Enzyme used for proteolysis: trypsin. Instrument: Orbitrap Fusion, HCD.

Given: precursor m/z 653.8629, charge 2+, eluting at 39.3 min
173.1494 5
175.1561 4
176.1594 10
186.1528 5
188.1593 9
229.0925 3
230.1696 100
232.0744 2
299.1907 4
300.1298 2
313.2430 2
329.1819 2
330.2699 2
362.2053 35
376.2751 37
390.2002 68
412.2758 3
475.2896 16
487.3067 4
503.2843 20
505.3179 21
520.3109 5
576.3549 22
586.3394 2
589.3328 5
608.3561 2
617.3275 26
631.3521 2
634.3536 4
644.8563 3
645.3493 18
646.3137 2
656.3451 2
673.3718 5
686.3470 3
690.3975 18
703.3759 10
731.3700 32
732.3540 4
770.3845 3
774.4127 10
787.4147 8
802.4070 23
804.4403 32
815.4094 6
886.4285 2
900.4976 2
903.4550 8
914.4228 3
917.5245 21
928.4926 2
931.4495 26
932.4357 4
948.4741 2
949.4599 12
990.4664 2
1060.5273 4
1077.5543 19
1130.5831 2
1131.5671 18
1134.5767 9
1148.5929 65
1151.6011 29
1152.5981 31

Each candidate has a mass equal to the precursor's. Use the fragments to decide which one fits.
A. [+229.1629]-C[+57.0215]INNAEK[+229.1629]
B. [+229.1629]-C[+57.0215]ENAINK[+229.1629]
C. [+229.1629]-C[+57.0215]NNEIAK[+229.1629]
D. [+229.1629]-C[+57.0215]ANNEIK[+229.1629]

The answer is A, [+229.1629]-C[+57.0215]INNAEK[+229.1629]. The b and y ion matches total 12 for A, 4 for B, 4 for C and 4 for D.

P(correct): 99%
Fragment assignments: [(376.2751, "y1"), (505.3179, "y2"), (576.3549, "y3"), (690.3975, "y4"), (804.4403, "y5"), (917.5245, "y6"), (390.2002, "b1"), (503.2843, "b2"), (617.3275, "b3"), (731.3700, "b4"), (802.4070, "b5"), (931.4495, "b6"), (487.3067, "y2-H2O"), (673.3718, "y4-NH3"), (787.4147, "y5-NH3"), (900.4976, "y6-NH3"), (914.4228, "b6-NH3"), (362.2053, "a1"), (475.2896, "a2"), (589.3328, "a3"), (703.3759, "a4"), (774.4127, "a5"), (903.4550, "a6"), (644.8563, "precursor-H2O++"), (645.3493, "precursor-NH3++"), (229.0925, "int(NN)"), (300.1298, "int(NNA)"), (230.1696, "tag ion")]